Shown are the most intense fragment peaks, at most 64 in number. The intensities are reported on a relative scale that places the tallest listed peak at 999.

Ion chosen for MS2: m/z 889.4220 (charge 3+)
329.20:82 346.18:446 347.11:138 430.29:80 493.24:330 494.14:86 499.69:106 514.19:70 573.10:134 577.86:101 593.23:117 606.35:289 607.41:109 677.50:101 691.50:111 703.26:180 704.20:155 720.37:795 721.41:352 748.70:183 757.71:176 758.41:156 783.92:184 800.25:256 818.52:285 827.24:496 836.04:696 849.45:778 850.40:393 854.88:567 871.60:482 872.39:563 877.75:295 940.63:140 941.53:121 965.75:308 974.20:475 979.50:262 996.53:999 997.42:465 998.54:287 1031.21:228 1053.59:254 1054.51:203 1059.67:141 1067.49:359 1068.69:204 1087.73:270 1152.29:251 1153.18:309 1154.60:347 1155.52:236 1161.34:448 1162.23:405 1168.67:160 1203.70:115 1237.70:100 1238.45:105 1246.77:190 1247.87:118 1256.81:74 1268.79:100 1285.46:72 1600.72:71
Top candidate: YIH[Carbamidomethyl]LNELLTNDESAFENLM[Oxidation]GNR
Reliability: 30%
Other contenders: YIHLNE[Carbamidomethyl]LLTNDESAFENLM[Oxidation]GNR, 25%; [Carbamidomethyl]-YIHLNELLTNDESAFENLM[Oxidation]GNR, 15%; other, 30%
Same sequence; the site is what is uncertain.
Measured neutral mass: 2665.244 Da
Ion assignments for the first candidate:
m/z 329.20: y3-NH3
m/z 346.18: y3
m/z 493.24: y4
m/z 494.14: y4+i
m/z 577.86: b9(2+) or y10(2+)
m/z 606.35: y5
m/z 607.41: y5+i
m/z 703.26: y6-NH3
m/z 720.37: y6
m/z 721.41: y6+i
m/z 800.25: b13(2+)
m/z 836.04: b14(2+)
m/z 849.45: y7
m/z 850.40: y7+i
m/z 940.63: b7
m/z 974.20: b16(2+)
m/z 979.50: y8-NH3
m/z 996.53: y8
m/z 997.42: y8+i
m/z 1031.21: b17(2+)
m/z 1053.59: b8
m/z 1054.51: b8+i
m/z 1067.49: y9
m/z 1068.69: y9+i
m/z 1087.73: b18(2+)
m/z 1152.29: b19-H2O(2+)
m/z 1154.60: b9 or y10
m/z 1161.34: b19(2+)
m/z 1237.70: b21-H2O(2+)
m/z 1246.77: b21(2+)
m/z 1268.79: b10

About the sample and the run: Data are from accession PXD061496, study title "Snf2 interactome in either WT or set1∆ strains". This one is from Saccharomyces cerevisiae. Recorded for this sample: material: Snf2-GFP affinity purification; extract: GFP nanobody pull-down, in-gel trypsin digest. The protein sample was treated with trypsin for digestion. The mass spectrometer was Orbitrap Fusion. Fragment m/z values are accurate only to about 0.5.